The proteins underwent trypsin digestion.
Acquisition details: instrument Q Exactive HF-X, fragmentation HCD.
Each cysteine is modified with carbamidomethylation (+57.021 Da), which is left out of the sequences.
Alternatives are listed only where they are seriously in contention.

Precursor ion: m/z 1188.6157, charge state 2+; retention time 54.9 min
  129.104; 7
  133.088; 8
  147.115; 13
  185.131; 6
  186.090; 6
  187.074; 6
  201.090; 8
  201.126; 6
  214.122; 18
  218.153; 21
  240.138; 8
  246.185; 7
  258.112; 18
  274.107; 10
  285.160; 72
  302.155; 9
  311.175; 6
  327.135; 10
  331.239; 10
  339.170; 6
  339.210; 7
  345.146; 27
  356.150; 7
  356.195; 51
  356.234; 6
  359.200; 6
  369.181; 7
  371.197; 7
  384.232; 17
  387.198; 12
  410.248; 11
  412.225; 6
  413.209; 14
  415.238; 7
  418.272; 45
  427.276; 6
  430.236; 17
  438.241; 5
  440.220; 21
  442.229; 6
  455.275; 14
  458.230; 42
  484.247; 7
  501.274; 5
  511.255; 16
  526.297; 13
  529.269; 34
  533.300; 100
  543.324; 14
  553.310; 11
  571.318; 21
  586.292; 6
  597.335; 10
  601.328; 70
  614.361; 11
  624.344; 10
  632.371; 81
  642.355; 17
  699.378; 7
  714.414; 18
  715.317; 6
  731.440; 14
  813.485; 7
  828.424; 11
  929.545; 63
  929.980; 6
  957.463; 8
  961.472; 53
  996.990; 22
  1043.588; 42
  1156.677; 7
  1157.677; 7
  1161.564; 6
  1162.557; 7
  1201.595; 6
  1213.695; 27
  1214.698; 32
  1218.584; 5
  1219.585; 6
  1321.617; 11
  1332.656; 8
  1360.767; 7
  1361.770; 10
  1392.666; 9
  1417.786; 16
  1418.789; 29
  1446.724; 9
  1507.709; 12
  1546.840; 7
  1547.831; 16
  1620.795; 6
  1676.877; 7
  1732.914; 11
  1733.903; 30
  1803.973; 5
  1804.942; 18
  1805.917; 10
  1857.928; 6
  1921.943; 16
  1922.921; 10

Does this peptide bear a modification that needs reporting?
Yes, as follows: oxidation on M13.

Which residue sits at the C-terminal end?
That is lysine (K).

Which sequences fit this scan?
VNAVAPGFIDTDM(ox)TDVLPEEVK
Certainty: highly likely

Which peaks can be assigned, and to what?
- 129.104: y1-H2O
- 147.115: y1
- 214.122: b2
- 246.185: y2
- 285.160: b3
- 302.155: int PGF
- 339.210: int AVAP
- 356.150: int PEE
- 356.195: int NAVA
- 356.234: a4
- 384.232: b4
- 415.238: int PGFI
- 438.241: b5-NH3
- 601.328: y5
- 714.414: y6
- 813.485: y7
- 961.472: y17++
- 996.990: y18++
- 1392.666: y12
- 1507.709: y13
- 1620.795: y14
- 1857.928: y17-CH4SO
- 1921.943: y17